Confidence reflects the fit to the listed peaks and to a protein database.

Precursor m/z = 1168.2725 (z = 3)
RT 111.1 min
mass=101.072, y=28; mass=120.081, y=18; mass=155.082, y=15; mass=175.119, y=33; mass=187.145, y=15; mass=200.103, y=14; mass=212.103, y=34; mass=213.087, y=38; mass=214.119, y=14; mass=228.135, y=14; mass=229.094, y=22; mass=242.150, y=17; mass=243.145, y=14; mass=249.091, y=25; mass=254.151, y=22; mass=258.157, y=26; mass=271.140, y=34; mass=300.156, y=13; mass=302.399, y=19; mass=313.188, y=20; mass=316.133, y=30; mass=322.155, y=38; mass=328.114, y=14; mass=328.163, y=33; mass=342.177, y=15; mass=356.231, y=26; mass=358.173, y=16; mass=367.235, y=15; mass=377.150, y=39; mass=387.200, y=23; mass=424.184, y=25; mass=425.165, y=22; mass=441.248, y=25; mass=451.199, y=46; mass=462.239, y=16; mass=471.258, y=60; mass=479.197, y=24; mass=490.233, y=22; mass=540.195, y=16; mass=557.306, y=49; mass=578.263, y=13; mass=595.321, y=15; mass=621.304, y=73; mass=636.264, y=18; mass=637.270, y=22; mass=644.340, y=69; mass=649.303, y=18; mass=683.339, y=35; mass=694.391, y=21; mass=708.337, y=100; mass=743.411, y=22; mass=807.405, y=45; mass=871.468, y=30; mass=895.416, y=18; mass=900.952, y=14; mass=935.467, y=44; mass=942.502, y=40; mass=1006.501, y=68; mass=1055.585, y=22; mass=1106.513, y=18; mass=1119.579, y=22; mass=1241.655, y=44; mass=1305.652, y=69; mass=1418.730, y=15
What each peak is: 101.072 imm. Q, 175.119 y1, 254.151 internal PGV, 258.157 y2-CH4SO, 300.156 internal IGE, 313.188 internal LAQ, 322.155 y2, 328.114 internal DPD, 328.163 internal NNV, 342.177 internal INN, 356.231 b2, 367.235 internal PGVI, 387.200 y3-CH4SO, 424.184 internal PDPN, 425.165 internal DPDP, 441.248 internal VINN, 451.199 y3, 471.258 b3, 557.306 y5-CH4SO, 595.321 internal PGVINN, 621.304 y5, 636.264 internal PDPDPN, 644.340 y6-CH4SO, 683.339 b5, 708.337 y6, 743.411 y7-CH4SO, 807.405 y7, 871.468 y8-CH4SO, 895.416 b7, 935.467 y8, 942.502 y9-CH4SO, 1006.501 y9, 1055.585 y10-CH4SO, 1106.513 b9, 1119.579 y10, 1241.655 y12-CH4SO, 1305.652 y12, 1418.730 y13
Leading candidate: LK(+114.04)DPDPDPNPGVINNVLATIGELAQVSGLEM(+15.99)R [99%]
Modifications: a diglycine remnant of ubiquitin on K2 and oxidation on M31
Calculated mass: 3501.7773 Da
Mass error: +5.2 ppm
Explained intensity: 70%
Backbone bonds with an ion: 16 of 31
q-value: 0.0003
Source protein: Serine/threonine-protein kinase mTOR (MTOR, P42345)
Location: 783-814
Protein's organism: Homo sapiens
Order taken from the database: L1-K2, P4-D5, P6-D7, P8-N9, P10-T19, G21-E22, G28-L29

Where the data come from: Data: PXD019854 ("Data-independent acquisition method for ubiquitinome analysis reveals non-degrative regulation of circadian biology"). The sample originates from Homo sapiens. Experimental condition: strain: U2OS; material: cells; treatment: MG132 (proteasome inhibitor); dose: 10 µM; time: 4 h; medium: DMEM with 10% fetal bovine serum; extract: diGly (K-ε-GG) antibody enrichment; fraction: pool P2. Proteolysis: trypsin. The instrument was Q Exactive, and the fragmentation method was HCD.